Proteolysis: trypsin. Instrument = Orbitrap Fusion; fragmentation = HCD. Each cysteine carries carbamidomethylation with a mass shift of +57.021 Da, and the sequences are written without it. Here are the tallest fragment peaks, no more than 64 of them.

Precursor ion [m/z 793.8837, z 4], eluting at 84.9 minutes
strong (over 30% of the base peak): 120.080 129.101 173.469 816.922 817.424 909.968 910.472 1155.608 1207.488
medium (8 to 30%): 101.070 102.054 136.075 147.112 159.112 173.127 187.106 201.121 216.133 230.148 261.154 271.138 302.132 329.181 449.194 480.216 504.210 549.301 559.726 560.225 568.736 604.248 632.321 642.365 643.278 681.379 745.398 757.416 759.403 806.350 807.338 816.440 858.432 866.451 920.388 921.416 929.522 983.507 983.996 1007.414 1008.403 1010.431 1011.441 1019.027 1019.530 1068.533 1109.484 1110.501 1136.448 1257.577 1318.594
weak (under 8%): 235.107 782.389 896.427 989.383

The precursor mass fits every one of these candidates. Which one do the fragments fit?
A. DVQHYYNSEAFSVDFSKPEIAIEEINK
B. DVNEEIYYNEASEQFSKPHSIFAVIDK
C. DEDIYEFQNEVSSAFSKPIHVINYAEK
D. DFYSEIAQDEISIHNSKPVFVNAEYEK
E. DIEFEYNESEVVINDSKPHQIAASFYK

Final answer: A, DVQHYYNSEAFSVDFSKPEIAIEEINK. A count of matched b and y ions gives 24 for A, 1 for B, 1 for C, 1 for D and 1 for E.

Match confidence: secure
Peak identities:
147.11: y1
261.15: y2
632.32: y5
745.40: y6
816.44: y7
929.52: y8
1155.61: y10
642.37: y11²⁺
759.40: y13²⁺
816.92: y14²⁺
866.45: y15²⁺
909.97: y16²⁺
983.51: y17²⁺
1019.03: y18²⁺
480.22: b4
643.28: b5
806.35: b6
920.39: b7
1007.41: b8
504.21: b8²⁺
1136.45: b9
568.74: b9²⁺
1207.49: b10
604.25: b10²⁺
129.10: y1-H2O
559.73: b9-H2O²⁺
560.23: b9-NH3²⁺
187.11: a2
216.13: int(SK)
235.11: int(FS)
302.13: int(SVD)
101.07: imm Q
102.05: imm E
120.08: imm F
136.08: imm Y
817.42: y14²⁺ 13C
910.47: y16²⁺ 13C
1019.53: y18²⁺ 13C